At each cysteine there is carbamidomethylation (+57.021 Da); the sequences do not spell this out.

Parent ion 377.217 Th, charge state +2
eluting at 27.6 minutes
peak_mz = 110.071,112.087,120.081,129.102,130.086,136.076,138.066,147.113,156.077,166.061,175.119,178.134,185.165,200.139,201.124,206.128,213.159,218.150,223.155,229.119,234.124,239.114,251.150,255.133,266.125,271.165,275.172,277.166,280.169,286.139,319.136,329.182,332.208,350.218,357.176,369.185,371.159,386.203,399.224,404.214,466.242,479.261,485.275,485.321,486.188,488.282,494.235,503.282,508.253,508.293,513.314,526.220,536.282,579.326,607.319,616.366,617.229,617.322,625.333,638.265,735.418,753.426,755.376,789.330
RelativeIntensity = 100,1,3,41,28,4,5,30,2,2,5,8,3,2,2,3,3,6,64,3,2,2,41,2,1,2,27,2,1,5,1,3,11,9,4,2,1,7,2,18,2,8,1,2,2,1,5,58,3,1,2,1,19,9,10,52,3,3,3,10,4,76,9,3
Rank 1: HIVEGAK
Probability: 0.99
PTMs: none | Chemical formula: C33H56N10O10 | Bond coverage: 6 of 6 | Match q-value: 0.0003 | Residues whose order the peaks leave open: none
Assigned peaks:
ion	m/z
immonium H	110.071
y1-H2O	129.102
y1-NH3	130.086
y1	147.113
IV-CO internal	185.165
y2-H2O	200.139
y2-NH3	201.124
IV internal	213.159
y2	218.150
a2	223.155
VE internal	229.119
b2	251.150
y3	275.172
VEG internal	286.139
b3-H2O	332.208
b3	350.218
VEGA internal	357.176
y4-H2O	386.203
IVEG internal	399.224
y4	404.214
b4	479.261
y5-H2O	485.275
y5	503.282
b5	536.282
a6	579.326
b6	607.319
y6	616.366
precursor	753.426

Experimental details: The proteins had been digested by trypsin. Instrument for these spectra: Orbitrap Exploris 480.